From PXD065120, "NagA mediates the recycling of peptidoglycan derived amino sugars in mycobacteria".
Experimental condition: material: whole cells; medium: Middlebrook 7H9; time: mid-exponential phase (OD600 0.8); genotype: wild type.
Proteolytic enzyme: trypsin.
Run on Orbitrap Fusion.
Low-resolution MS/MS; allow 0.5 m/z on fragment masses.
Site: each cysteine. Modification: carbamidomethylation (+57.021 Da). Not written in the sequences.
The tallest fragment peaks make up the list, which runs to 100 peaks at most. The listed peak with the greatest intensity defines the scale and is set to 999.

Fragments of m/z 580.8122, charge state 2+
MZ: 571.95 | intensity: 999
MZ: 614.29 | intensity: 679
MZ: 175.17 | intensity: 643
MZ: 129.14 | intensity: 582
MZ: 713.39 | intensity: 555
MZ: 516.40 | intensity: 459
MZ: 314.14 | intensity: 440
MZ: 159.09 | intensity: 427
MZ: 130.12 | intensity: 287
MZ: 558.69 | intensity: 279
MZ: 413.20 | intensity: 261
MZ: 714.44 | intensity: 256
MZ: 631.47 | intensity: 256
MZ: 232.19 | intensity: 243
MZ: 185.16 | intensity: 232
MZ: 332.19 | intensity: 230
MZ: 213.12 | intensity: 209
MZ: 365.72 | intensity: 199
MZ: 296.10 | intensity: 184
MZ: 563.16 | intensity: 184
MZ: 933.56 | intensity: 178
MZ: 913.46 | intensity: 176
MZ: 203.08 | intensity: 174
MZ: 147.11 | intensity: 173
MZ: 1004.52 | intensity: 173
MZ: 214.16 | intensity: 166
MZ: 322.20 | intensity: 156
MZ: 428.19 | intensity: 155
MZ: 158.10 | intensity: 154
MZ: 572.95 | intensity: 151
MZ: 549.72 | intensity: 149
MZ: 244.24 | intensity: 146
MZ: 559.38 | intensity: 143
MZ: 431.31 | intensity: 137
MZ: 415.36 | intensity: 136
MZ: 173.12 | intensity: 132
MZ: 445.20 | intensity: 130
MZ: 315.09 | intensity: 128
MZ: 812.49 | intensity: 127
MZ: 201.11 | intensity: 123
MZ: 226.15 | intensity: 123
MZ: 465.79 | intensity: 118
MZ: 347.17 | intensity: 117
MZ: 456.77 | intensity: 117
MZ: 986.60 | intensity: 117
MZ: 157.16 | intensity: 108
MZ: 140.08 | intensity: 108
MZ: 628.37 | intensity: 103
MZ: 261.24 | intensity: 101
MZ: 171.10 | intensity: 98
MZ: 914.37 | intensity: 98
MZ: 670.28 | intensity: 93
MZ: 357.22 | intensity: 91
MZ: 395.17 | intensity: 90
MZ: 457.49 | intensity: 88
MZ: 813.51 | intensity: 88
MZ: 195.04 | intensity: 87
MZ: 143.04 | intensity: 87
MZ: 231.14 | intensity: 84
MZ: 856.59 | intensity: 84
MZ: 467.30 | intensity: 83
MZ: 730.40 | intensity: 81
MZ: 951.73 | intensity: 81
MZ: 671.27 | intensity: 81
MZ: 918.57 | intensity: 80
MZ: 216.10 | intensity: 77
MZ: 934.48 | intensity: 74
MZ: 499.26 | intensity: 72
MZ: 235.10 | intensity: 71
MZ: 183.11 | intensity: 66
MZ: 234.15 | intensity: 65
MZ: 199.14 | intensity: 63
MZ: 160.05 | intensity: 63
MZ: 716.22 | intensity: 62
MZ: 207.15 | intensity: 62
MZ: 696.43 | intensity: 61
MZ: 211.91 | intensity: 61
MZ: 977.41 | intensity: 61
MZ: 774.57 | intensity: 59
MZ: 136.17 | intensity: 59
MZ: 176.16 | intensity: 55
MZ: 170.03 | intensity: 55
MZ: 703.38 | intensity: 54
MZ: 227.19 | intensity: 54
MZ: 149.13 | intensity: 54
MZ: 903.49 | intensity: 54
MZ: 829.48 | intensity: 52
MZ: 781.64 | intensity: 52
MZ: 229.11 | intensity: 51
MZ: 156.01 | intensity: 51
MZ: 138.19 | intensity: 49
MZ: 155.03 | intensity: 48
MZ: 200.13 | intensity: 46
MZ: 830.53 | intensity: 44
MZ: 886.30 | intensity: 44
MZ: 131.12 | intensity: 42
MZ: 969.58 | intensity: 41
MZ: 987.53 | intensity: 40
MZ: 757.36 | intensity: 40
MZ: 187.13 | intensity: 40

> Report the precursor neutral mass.
It is 1159.610 Da, since (m/z − 1.00728) × 2 gives that value.

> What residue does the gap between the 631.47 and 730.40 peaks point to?
With a residue mass of 99.07, valine (V) matches the gap of 98.93.

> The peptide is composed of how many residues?
9 residues long.

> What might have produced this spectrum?
ETTVVWNRR
Assignment confidence: 99%

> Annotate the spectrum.
ion	m/z
y1-H2O	157.16
y1-NH3	158.10
Imm-W	159.09
y1	175.17
a2	203.08
b2-H2O	213.12
b2	231.14
b3-H2O	314.14
b3	332.19
y5++	365.72
b4-H2O	413.20
y6++	415.36
b4	431.31
y3	445.20
y7++	465.79
y8++	516.40
prec-H2O++	571.95
y4	631.47
y5-NH3	713.39
y5-NH3 isotope	714.44
b6	716.22
y5	730.40
b7-H2O or y6-NH3	812.49
y6	829.48
b8-NH3	969.58
b8	986.60
b8 isotope	987.53

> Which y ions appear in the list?
y1, y3, y4, y5, y6, y7 and y8.

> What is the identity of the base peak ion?
Peak at m/z 571.95, assigned prec-H2O++: the whole peptide after loss of water.

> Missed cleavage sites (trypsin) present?
Total missed: 1 (after R8).

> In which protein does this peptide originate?
Glycerol kinase (glpK, I7FVN6), residues 83 to 91.